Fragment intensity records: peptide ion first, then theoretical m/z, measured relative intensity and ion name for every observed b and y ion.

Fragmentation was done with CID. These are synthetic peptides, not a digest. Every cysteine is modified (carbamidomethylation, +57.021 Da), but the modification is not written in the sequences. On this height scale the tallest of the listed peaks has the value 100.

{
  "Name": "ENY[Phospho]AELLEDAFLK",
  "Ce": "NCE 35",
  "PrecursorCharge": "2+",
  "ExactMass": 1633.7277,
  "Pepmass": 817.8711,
  "mz": [244.093, 260.197, 407.265, 478.302, 487.122, 539.295, 558.160, 574.814, 593.329, 687.202, 722.372, 753.350, 800.286, 835.456, 913.370, 948.540, 1042.413, 1077.583, 1148.620, 1157.440, 1228.477, 1375.545, 1391.649, 1488.629],
  "rel_int": [1.0, 2.0, 8.0, 6.0, 4.0, 3.0, 4.0, 2.0, 34.0, 10.0, 100.0, 9.0, 31.0, 79.0, 10.0, 57.0, 5.0, 23.0, 16.0, 2.0, 2.0, 2.0, 8.0, 3.0],
  "ann": ["b2", "y2", "y3", "y4", "b3", "y9++", "b4", "y10++", "y5", "b5", "y6", "y12++", "b6", "y7", "b7", "y8", "b8", "y9", "y10", "b9", "b10", "b11", "y11", "b12"]
}

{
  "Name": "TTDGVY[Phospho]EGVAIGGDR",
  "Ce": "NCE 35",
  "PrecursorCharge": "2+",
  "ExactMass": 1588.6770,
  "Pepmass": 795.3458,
  "mz": [290.146, 318.130, 347.167, 372.704, 375.151, 404.189, 474.219, 517.273, 558.740, 588.310, 608.274, 636.785, 687.378, 694.298, 717.249, 744.400, 846.292, 873.442, 903.313, 1002.382, 1073.419, 1116.472, 1186.503, 1215.541, 1243.524, 1272.562, 1300.546, 1387.589, 1415.573],
  "rel_int": [2.0, 3.0, 8.0, 3.0, 3.0, 95.0, 11.0, 34.0, 2.0, 100.0, 5.0, 6.0, 13.0, 36.0, 17.0, 44.0, 12.0, 31.0, 4.0, 39.0, 13.0, 93.0, 59.0, 7.0, 4.0, 16.0, 2.0, 7.0, 5.0],
  "ann": ["y2", "b3", "y3", "y8++", "b4", "y4", "b5", "y5", "y10++", "y6", "y11++", "y12++", "y7", "y13++", "b6", "y8", "b7", "y9", "b8", "b9", "b10", "y10", "b11", "y11", "b12", "y12", "b13", "y13", "b14"]
}

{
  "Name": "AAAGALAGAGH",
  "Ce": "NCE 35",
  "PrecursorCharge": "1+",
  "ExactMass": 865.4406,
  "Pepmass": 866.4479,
  "mz": [271.140, 284.135, 341.157, 342.177, 412.194, 455.261, 525.278, 526.298, 583.320, 596.315, 653.337, 654.357, 711.378, 724.374, 795.411],
  "rel_int": [6.0, 9.0, 66.0, 11.0, 73.0, 27.0, 62.0, 27.0, 69.0, 25.0, 51.0, 84.0, 100.0, 91.0, 8.0],
  "ann": ["b4", "y3", "y4", "b5", "y5", "b6", "y6", "b7", "b8", "y7", "y8", "b9", "b10", "y9", "y10"]
}

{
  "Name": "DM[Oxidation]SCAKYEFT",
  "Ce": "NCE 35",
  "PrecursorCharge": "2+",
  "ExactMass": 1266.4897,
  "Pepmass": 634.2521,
  "mz": [263.070, 267.134, 350.102, 501.189, 510.132, 559.240, 574.723, 576.739, 581.169, 687.335, 709.264, 758.372, 872.328, 918.403, 1001.370, 1005.435, 1148.439],
  "rel_int": [7.0, 20.9, 2.3, 11.6, 7.0, 11.6, 100.0, 7.0, 16.3, 9.3, 11.6, 9.3, 9.3, 4.7, 65.1, 16.3, 16.3],
  "ann": ["b2", "y2", "b3", "b8++", "b4", "y4", "b9++", "y9++", "b5", "y5", "b6", "y6", "b7", "y7", "b8", "y8", "b9"]
}

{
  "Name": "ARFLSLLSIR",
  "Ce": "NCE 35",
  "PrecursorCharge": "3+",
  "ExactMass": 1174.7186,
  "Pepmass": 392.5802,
  "mz": [175.119, 188.121, 228.146, 244.663, 288.203, 301.205, 344.721, 375.214, 401.263, 444.769, 488.298, 575.330, 601.403, 688.414],
  "rel_int": [2.0, 2.0, 12.0, 44.0, 20.0, 19.0, 62.0, 100.0, 24.0, 12.0, 58.0, 13.0, 6.0, 32.0],
  "ann": ["y1", "y3++", "b2", "y4++", "y2", "y5++", "y6++", "b3", "y7++", "b8++", "b4", "b5", "y5", "b6"]
}

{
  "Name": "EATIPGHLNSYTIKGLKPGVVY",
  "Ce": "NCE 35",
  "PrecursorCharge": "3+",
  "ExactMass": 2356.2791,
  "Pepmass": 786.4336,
  "mz": [302.135, 480.797, 534.292, 587.863, 642.815, 662.387, 775.471, 826.475, 832.493, 895.004, 912.504, 923.515, 960.588, 972.041, 1028.583, 1039.076, 1079.107, 1088.610],
  "rel_int": [1.0, 2.0, 3.0, 1.0, 2.0, 1.0, 1.0, 2.0, 10.0, 1.0, 1.0, 3.0, 2.0, 100.0, 3.0, 2.0, 3.0, 1.0],
  "ann": ["b3", "y9++", "y5", "y11++", "b12++", "y6", "y7", "y15++", "y8", "y16++", "b17++", "y17++", "y9", "y18++", "y19++", "b20++", "y20++", "b21++"]
}

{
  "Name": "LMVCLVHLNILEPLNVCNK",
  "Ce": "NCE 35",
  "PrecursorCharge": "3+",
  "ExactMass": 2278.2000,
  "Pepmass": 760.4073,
  "mz": [245.132, 421.186, 422.721, 487.242, 520.255, 540.788, 543.784, 597.330, 600.326, 617.315, 634.298, 653.872, 716.383, 718.394, 747.382, 782.419, 823.462, 831.953, 844.435, 853.442, 880.484, 888.495, 930.018, 966.526, 968.511, 973.477, 1010.033, 1018.045, 1067.055, 1080.569, 1083.565, 1086.561, 1193.653, 1306.737, 1435.780],
  "rel_int": [1.0, 6.0, 41.0, 5.0, 4.0, 10.0, 4.0, 26.0, 1.0, 2.0, 11.0, 33.0, 4.0, 84.0, 4.0, 2.0, 5.0, 4.0, 100.0, 1.0, 4.0, 2.0, 15.0, 1.0, 11.0, 36.0, 6.0, 28.0, 3.0, 9.0, 1.0, 16.0, 14.0, 6.0, 14.0],
  "ann": ["b2", "y3", "y7++", "y8++", "y4", "b9++", "y9++", "b10++", "y10++", "b5", "y5", "b11++", "b6", "b12++", "y6", "y13++", "b14++", "y14++", "y7", "b7", "b15++", "y15++", "b16++", "b8", "y16++", "y8", "b17++", "y17++", "b18++", "b9", "y18++", "y9", "b10", "b11", "b12"]
}

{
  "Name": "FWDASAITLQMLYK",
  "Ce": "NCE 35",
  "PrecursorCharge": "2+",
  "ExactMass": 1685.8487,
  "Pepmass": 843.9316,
  "mz": [310.176, 334.155, 423.260, 449.182, 520.219, 554.301, 584.326, 607.251, 677.358, 678.288, 682.359, 791.372, 795.443, 892.420, 896.491, 1005.504, 1009.575, 1080.612, 1133.563, 1167.644, 1238.681, 1264.603, 1353.708, 1377.687, 1539.788, 1540.750],
  "rel_int": [18.0, 12.0, 9.0, 17.0, 11.0, 30.0, 3.0, 11.0, 7.0, 47.0, 41.0, 38.0, 37.0, 14.0, 100.0, 17.0, 72.0, 39.0, 14.0, 40.0, 14.0, 8.0, 33.0, 20.0, 2.0, 9.0],
  "ann": ["y2", "b2", "y3", "b3", "b4", "y4", "y10++", "b5", "y12++", "b6", "y5", "b7", "y6", "b8", "y7", "b9", "y8", "y9", "b10", "y10", "y11", "b11", "y12", "b12", "y13", "b13"]
}